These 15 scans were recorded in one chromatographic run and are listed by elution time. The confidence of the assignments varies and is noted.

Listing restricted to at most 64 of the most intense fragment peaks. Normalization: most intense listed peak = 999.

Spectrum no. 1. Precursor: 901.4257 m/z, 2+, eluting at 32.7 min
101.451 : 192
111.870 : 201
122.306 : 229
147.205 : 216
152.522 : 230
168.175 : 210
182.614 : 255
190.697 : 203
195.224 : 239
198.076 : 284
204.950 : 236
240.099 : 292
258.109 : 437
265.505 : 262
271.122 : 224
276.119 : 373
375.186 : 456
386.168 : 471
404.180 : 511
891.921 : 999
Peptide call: EQERREAELQQQQE selected as M+1
Est. probability: 50%
Assigned peaks: b2-H2O at 240.10, b2 at 258.11, y2 at 276.12, y3-H2O at 386.17, y3 at 404.18, precursor-H2O²⁺ at 891.92

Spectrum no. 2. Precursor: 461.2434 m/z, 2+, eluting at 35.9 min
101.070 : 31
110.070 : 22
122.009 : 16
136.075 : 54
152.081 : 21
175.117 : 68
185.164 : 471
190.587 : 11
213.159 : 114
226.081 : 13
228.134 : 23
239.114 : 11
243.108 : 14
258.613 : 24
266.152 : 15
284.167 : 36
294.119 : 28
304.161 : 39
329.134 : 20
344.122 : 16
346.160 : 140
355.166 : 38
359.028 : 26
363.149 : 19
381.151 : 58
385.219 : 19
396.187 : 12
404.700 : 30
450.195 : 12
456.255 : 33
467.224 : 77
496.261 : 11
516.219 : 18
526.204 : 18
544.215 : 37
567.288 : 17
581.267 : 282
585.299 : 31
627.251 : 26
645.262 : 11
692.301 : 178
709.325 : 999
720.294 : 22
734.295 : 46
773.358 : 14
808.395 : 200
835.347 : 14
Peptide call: LVQNYER
Est. probability: 99%
Mods: none
Molecular formula: C40H64N12O13
Matched intensity: 81%
Assigned peaks: Q immonium at 101.07, Y immonium at 136.08, y1 at 175.12, a2 at 185.16, b2 at 213.16, internal-VQ at 228.13, internal-QN at 243.11, y2 at 304.16, y5-H2O²⁺ at 346.16, y5²⁺ at 355.17, y6-NH3²⁺ at 396.19, y6²⁺ at 404.70, y3-NH3 at 450.20, y3 at 467.22, y4 at 581.27, y5-NH3 at 692.30, y5 at 709.33, y6 at 808.40

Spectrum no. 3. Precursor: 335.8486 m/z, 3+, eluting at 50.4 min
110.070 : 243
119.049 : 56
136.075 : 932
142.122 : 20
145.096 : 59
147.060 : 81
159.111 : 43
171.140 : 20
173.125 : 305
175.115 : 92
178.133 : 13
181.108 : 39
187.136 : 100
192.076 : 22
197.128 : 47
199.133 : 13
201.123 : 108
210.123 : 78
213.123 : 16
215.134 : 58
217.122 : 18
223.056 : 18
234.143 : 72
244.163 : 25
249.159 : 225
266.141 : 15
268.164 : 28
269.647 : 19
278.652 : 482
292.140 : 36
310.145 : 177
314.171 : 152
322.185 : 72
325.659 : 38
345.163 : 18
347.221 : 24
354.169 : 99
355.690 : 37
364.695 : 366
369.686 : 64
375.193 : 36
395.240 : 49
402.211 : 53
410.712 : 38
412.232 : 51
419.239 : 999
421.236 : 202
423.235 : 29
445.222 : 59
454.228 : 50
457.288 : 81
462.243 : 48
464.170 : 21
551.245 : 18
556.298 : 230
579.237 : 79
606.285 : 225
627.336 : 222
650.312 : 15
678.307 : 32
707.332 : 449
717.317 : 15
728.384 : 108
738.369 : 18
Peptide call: YLTAHPFR selected as M+1
Est. probability: 99%
Mods: none
Molecular formula: C48H69N13O11
Matched intensity: 60%
Assigned peaks: H immonium at 110.07, Y immonium at 136.08, y3²⁺ at 210.12, a2 at 249.16, y4²⁺ at 278.65, y5²⁺ at 314.17, y2 at 322.19, y6-H2O²⁺ at 355.69, y6²⁺ at 364.70, y3-NH3 at 402.21, y7-H2O²⁺ at 412.23, y3 at 419.24, y7²⁺ at 421.24, internal-LTAH at 423.24, y4 at 556.30, y5 at 627.34, y6 at 728.38

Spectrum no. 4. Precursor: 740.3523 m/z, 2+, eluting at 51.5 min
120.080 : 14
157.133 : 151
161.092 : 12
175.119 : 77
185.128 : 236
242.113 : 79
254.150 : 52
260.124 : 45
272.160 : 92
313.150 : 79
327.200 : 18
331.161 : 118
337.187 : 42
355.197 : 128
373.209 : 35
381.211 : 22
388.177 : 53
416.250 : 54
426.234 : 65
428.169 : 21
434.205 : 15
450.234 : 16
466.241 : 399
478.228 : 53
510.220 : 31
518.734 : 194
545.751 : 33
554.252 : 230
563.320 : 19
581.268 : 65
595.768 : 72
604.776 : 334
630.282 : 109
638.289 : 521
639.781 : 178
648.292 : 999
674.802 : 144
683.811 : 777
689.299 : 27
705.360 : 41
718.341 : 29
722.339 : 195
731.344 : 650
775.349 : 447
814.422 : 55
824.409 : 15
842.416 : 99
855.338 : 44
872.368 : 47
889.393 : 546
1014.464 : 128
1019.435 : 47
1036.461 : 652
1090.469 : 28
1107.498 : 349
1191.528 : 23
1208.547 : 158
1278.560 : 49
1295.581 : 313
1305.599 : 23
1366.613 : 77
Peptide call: IASTAFNHGDGSFR
Est. probability: 75%
Assigned peaks: F immonium at 120.08, a2 at 157.13, y1 at 175.12, b2 at 185.13, internal-AST-H2O at 242.11, b3-H2O at 254.15, internal-AST at 260.12, b3 at 272.16, internal-ASTA at 331.16, b4-H2O at 355.20, b4 at 373.21, y7²⁺ at 388.18, b5-H2O at 426.23, internal-TAFN at 434.21, y4 at 466.24, y9-NH3²⁺ at 510.22, y9²⁺ at 518.73, y10²⁺ at 554.25, y5 at 581.27, y11-H2O²⁺ at 595.77, y11²⁺ at 604.78, y6 at 638.29, y12-NH3²⁺ at 639.78, y12²⁺ at 648.29, y13-H2O²⁺ at 674.80, y13²⁺ at 683.81, b7 at 705.36, precursor-H2O²⁺ at 731.34, y7 at 775.35, a8 at 814.42, b8-H2O at 824.41, b8 at 842.42, y8-NH3 at 872.37, y8 at 889.39, b10 at 1014.46, y9-NH3 at 1019.44, y9 at 1036.46, y10-NH3 at 1090.47, y10 at 1107.50, y11-NH3 at 1191.53, y11 at 1208.55, y12-NH3 at 1278.56, y12 at 1295.58, y13 at 1366.61

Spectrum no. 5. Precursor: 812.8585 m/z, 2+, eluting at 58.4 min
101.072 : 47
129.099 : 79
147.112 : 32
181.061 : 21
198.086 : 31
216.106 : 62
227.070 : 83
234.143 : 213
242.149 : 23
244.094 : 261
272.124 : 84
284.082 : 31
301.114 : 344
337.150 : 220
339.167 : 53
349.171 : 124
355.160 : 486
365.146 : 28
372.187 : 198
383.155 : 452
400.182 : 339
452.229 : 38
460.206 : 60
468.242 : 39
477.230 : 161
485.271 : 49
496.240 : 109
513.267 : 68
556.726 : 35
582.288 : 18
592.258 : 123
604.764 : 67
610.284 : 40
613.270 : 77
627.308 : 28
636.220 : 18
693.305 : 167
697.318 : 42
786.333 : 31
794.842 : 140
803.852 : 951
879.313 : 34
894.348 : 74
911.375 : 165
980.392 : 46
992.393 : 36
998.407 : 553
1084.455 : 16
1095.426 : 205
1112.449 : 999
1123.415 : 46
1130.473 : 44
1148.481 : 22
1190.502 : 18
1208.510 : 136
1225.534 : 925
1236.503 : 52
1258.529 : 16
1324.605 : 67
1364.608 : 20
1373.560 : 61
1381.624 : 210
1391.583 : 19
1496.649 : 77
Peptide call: not identified

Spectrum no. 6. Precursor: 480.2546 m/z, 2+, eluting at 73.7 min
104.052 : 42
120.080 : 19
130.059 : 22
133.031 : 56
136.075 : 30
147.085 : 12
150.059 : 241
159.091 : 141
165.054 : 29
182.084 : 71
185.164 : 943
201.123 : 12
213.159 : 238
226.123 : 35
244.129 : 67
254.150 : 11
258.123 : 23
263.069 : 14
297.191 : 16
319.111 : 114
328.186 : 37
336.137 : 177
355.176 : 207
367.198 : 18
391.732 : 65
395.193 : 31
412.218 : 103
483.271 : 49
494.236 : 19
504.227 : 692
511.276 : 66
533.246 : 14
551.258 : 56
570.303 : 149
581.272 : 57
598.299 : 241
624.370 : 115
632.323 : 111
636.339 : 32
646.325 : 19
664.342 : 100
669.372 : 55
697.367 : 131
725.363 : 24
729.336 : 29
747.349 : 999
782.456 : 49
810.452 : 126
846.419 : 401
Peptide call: LVDKPAWM
Est. probability: 50%
Also possible: IVDKPAWM 50%
Assigned peaks (top candidate): M immonium at 104.05, y1 at 150.06, W immonium at 159.09, a2 at 185.16, b2 at 213.16, internal-DK at 244.13, internal-AW at 258.12, internal-KPA at 297.19, b3 at 328.19, y2 at 336.14, internal-PAW at 355.18, internal-DKPA at 412.22, internal-KPAW at 483.27, y4 at 504.23, b6 at 624.37, y5 at 632.32, y6-H2O at 729.34, y6 at 747.35, a7 at 782.46, b7 at 810.45, y7 at 846.42

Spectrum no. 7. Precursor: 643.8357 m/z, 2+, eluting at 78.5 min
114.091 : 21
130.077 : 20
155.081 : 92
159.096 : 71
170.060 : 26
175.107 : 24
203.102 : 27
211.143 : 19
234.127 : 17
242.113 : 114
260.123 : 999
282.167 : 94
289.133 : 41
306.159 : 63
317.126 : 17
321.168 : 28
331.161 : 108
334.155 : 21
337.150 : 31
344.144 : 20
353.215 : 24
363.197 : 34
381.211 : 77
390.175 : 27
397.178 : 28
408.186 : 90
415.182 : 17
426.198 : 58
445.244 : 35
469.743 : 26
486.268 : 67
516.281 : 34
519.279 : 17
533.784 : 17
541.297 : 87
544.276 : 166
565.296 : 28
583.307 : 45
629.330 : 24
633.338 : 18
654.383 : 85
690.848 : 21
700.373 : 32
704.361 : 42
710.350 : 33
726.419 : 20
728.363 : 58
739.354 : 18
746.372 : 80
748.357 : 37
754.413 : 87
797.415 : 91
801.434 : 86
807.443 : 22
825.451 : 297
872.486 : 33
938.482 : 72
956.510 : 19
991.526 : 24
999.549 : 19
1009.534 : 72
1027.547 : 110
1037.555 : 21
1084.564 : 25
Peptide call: TTPPSVYPLAPGS
Est. probability: 85%
Mods: none
Molecular formula: C59H91N13O19
Matched intensity: 54%
Assigned peaks: internal-PG at 155.08, a2 at 175.11, b2 at 203.10, internal-PL at 211.14, y3-H2O at 242.11, y3 at 260.12, y4 at 331.16, internal-PPSV at 381.21, internal-YPLA at 445.24, y6 at 541.30, internal-PPSVY at 544.28, b6-H2O at 565.30, b6 at 583.31, y7 at 704.36, b7-H2O at 728.36, b7 at 746.37, b9 at 956.51, a10 at 999.55, b10-H2O at 1009.53, b10 at 1027.55, y11 at 1084.56

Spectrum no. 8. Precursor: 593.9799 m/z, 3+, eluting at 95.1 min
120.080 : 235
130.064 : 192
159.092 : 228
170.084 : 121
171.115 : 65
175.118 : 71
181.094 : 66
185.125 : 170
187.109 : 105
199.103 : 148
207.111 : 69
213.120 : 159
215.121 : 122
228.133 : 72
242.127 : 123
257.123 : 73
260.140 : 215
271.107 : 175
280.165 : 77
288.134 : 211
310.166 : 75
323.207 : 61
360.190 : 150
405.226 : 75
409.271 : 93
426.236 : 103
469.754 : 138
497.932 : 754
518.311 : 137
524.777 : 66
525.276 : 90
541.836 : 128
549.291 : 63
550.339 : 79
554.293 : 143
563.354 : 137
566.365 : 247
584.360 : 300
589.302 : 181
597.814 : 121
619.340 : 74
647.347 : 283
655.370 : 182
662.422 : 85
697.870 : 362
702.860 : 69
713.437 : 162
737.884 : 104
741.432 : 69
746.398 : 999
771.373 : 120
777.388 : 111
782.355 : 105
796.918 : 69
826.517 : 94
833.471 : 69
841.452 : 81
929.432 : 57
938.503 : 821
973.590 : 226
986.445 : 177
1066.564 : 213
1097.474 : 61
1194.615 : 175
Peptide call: WTPTVQQPWHLMVR selected as M+1
Est. probability: 99%
Mods: none
Molecular formula: C83H123N23O19S
Matched intensity: 56%
Assigned peaks: W immonium at 159.09, y1 at 175.12, internal-VQ at 228.13, internal-QQ at 257.12, a2 at 260.14, b2 at 288.13, y3 at 405.23, internal-PTVQ at 426.24, y7²⁺ at 469.75, y12³⁺ at 497.93, y4 at 518.31, y8-NH3²⁺ at 525.28, internal-PTVQQ at 554.29, y9-NH3²⁺ at 589.30, y9²⁺ at 597.81, y10²⁺ at 647.35, y5 at 655.37, y11²⁺ at 697.87, y12-NH3²⁺ at 737.88, y12²⁺ at 746.40, y13²⁺ at 796.92, y6 at 841.45, y7 at 938.50, y8 at 1066.56, y9 at 1194.62

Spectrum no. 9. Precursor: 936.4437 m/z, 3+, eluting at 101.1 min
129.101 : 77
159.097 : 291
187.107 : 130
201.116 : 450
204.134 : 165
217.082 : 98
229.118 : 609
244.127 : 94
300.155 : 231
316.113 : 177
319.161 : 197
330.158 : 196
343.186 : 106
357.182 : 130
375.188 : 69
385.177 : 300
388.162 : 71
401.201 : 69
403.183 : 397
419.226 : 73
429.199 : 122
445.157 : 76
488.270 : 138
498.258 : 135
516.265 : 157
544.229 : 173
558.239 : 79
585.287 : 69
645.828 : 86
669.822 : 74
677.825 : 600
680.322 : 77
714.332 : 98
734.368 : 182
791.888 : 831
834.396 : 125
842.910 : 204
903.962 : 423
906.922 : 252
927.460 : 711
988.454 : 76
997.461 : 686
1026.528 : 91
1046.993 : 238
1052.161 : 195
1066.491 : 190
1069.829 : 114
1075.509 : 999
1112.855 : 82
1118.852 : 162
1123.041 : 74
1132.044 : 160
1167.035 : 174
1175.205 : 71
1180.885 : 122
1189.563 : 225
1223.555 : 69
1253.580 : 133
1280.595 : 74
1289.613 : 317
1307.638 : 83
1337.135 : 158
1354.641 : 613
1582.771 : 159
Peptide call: unidentified

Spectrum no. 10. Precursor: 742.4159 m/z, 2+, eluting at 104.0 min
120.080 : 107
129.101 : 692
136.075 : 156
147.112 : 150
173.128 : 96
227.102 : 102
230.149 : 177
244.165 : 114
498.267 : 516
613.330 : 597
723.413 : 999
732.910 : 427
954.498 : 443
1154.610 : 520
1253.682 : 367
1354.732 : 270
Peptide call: KTVTVMDVVYSLK selected as M+1
Est. probability: 90%
Mods: none
Molecular formula: C67H115N15O20S
Matched intensity: 56%
Assigned peaks: y1-H2O at 129.10, Y immonium at 136.08, y1 at 147.11, b2 at 230.15, precursor-H2O²⁺ at 732.91, y8 at 954.50, y10 at 1154.61, y11 at 1253.68, y12 at 1354.73

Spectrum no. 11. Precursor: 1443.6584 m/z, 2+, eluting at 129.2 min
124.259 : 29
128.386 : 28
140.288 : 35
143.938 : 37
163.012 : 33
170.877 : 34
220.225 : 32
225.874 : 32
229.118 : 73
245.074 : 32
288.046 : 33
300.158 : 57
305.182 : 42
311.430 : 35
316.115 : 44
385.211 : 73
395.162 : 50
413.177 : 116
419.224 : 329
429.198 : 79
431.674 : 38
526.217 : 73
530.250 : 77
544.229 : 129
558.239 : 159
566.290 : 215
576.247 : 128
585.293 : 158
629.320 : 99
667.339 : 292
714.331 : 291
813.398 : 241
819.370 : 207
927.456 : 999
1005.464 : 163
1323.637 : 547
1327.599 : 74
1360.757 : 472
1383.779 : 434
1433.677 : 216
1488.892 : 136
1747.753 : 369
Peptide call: VEAEDLGVYYC[+45.9877]FQGSHIPYTFGGGTK selected as M+2
Est. probability: 85%
Mods: methylthio (MMTS) blocking on C11
Molecular formula: C131H186N30O40S2
Matched intensity: 43%
Assigned peaks: b2 at 229.12, internal-ED at 245.07, b3 at 300.16, y3 at 305.18, internal-AED at 316.12, y5 at 419.22, b4 at 429.20, b5-H2O at 526.22, b5 at 544.23, y6 at 566.29, y7 at 667.34, b7 at 714.33, b8 at 813.40, y9 at 927.46

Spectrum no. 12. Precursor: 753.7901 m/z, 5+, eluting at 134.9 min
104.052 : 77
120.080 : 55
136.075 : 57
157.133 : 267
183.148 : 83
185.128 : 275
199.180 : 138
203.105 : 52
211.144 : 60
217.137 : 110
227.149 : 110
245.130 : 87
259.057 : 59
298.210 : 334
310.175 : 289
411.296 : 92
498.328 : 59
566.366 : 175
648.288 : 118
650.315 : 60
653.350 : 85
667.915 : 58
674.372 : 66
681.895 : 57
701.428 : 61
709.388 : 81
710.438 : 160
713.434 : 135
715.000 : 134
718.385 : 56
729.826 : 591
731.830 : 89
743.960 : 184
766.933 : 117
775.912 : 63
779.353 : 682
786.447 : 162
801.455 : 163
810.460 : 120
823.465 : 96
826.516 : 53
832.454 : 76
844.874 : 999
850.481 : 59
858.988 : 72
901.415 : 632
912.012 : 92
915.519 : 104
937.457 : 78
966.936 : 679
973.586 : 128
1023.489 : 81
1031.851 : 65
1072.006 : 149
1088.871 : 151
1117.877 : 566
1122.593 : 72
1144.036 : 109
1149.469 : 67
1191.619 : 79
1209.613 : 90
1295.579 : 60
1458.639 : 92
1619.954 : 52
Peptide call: AIIISGLNTQHLTLGSPIMIMVYNEDMRPQDYK selected as M+3
Est. probability: 99%
Mods: none
Molecular formula: C166H269N43O50S3
Matched intensity: 74%
Assigned peaks: M immonium at 104.05, Y immonium at 136.08, a2 at 157.13, internal-PI-CO at 183.15, b2 at 185.13, internal-PI at 211.14, internal-IM-CO at 217.14, internal-IM at 245.13, b3 at 298.21, y2 at 310.18, b4 at 411.30, b5 at 498.33, y10²⁺ at 648.29, y5 at 650.32, b13²⁺ at 681.90, y17³⁺ at 715.00, y11²⁺ at 729.83, b15²⁺ at 766.93, y12²⁺ at 779.35, b16-H2O²⁺ at 801.46, b16²⁺ at 810.46, y13²⁺ at 844.87, b17-NH3²⁺ at 850.48, b17²⁺ at 858.99, y14²⁺ at 901.42, b18²⁺ at 915.52, y7 at 937.46, y15²⁺ at 966.94, y16²⁺ at 1023.49, y17²⁺ at 1072.01, y28³⁺ at 1088.87, y29³⁺ at 1117.88, y19²⁺ at 1144.04, y10 at 1295.58, y11 at 1458.64

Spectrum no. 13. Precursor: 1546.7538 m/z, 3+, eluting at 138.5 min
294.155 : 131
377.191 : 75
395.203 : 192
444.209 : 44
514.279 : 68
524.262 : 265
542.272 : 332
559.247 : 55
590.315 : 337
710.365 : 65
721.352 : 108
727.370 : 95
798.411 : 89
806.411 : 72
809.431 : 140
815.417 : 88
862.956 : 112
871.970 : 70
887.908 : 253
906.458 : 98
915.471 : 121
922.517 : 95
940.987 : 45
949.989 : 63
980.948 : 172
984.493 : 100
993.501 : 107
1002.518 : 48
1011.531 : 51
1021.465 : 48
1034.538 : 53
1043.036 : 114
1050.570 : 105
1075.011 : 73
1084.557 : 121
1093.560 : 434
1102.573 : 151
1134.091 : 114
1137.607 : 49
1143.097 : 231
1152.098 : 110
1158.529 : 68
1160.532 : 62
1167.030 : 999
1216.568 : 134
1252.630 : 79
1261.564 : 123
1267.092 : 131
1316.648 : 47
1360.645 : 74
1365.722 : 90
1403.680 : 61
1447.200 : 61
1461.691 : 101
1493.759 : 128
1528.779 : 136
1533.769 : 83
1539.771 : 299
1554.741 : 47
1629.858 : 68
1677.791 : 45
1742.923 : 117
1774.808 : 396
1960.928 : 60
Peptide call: NQPHNPISDWVTEQQWQAIC[+45.9877]DLDKLPNFTGIINAFTHNGK selected as M+2
Est. probability: 50%
Assigned peaks: y13²⁺ at 710.37, b15²⁺ at 887.91, b16²⁺ at 980.95, y9-NH3 at 984.49, y19²⁺ at 1050.57, y14 at 1533.77, b15 at 1774.81, b16 at 1960.93

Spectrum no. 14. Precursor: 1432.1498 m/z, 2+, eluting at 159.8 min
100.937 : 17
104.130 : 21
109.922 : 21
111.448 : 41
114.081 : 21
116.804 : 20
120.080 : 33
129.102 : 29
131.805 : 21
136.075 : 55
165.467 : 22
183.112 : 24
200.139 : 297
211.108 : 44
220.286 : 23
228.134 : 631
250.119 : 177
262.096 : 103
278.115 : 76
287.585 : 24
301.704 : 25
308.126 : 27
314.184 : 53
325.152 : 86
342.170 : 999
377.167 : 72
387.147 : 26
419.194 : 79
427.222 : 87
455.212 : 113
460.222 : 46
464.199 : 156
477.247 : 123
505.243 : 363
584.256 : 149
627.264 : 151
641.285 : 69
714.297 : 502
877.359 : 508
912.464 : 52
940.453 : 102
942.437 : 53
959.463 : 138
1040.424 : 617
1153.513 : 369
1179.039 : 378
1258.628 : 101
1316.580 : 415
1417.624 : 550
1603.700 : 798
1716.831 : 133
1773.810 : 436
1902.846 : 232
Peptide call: NINYPEDIEGLWTYLYYSYSDDK selected as M+2
Est. probability: 99%
Mods: none
Molecular formula: C133H181N27O44
Matched intensity: 79%
Assigned peaks: y1-H2O at 129.10, Y immonium at 136.08, a2 at 200.14, b2-NH3 at 211.11, b2 at 228.13, internal-NY-CO at 250.12, internal-NY at 278.12, a3 at 314.18, b3-NH3 at 325.15, y3 at 377.17, internal-PEDI at 455.21, y4 at 464.20, a4 at 477.25, b4 at 505.24, internal-PEDIE at 584.26, y5 at 627.26, internal-PEDIEG at 641.29, y6 at 714.30, y7 at 877.36, b8-NH3 at 942.44, b8 at 959.46, y8 at 1040.42, y9 at 1153.51, y19²⁺ at 1179.04, y10 at 1316.58, y11 at 1417.62, y12 at 1603.70, y14 at 1773.81, y15 at 1902.85

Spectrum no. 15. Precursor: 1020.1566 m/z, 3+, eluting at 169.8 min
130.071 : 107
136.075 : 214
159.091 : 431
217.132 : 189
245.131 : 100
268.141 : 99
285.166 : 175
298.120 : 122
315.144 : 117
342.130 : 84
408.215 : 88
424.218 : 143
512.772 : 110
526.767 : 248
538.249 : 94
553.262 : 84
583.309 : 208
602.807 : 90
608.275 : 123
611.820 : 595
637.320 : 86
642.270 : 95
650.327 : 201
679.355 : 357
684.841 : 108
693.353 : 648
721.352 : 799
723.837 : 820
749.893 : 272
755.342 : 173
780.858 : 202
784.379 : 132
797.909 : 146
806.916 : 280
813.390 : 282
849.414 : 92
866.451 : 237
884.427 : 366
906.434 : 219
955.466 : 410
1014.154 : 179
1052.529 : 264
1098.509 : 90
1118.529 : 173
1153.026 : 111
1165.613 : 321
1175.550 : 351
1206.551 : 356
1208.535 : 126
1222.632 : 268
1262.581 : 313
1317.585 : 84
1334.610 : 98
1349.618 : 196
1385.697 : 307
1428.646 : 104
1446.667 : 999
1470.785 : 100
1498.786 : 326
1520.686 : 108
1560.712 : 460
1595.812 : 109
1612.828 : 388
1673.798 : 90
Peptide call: QRPGQGLEWIGMTHPN[-17.0265]SGSTNYNQKFK
Est. probability: 10%
Also possible: QRPGQGLEWIGMTHPNSGSTNYN[-17.0265]QKFK 10%; QRPGQGLEWIGMTHPNSGSTN[-17.0265]YNQKFK 10%; QRPGQGLEWIGMTHPNSGSTNYNQ[-17.0265]KFK 5%
Assigned peaks (top candidate): Y immonium at 136.08, W immonium at 159.09, b2-NH3 at 268.14, b2 at 285.17, b9²⁺ at 526.77, b10²⁺ at 583.31, b11²⁺ at 611.82, b8-NH3 at 849.41, b8 at 866.45, b16-H2O²⁺ at 884.43, precursor-H2O³⁺ at 1014.15, b9 at 1052.53, y20-NH3²⁺ at 1153.03, b10 at 1165.61, b11 at 1222.63

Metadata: Digestion was done with trypsin. Instrument | LTQ Orbitrap Elite.